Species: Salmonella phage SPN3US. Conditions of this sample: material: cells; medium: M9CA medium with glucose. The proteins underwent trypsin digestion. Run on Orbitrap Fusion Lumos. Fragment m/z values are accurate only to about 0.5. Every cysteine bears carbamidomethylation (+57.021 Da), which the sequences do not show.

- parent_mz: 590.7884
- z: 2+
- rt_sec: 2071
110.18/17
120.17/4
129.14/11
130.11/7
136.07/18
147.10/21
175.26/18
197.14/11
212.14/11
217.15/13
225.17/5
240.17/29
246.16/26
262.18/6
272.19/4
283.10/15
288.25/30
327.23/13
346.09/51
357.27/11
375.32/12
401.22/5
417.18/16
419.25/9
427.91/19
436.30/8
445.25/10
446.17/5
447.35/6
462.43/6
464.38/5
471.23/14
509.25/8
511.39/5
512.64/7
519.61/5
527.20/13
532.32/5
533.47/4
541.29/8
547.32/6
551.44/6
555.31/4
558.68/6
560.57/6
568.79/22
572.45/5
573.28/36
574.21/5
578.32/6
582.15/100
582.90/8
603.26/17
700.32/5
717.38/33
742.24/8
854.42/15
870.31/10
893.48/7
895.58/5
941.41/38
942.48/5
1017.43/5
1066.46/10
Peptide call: [Delta:H(2)C(2)]-VNSHNGEELR 0.75
Peak annotations: precursor-H2O++ at 582.15; y8 at 941.41; y6 at 717.38; y2 at 288.25; b2 at 240.17; y7++ at 427.91; y1 at 175.26; Imm-H at 110.18; y5 at 603.26; y3 at 417.18; y7 at 854.42; y8++ at 471.23; b3 at 327.23; a2 at 212.14; a4 at 436.30; b8 at 893.48; b5 at 578.32; y6-NH3 at 700.32; y8 13C at 942.48; b4 at 464.38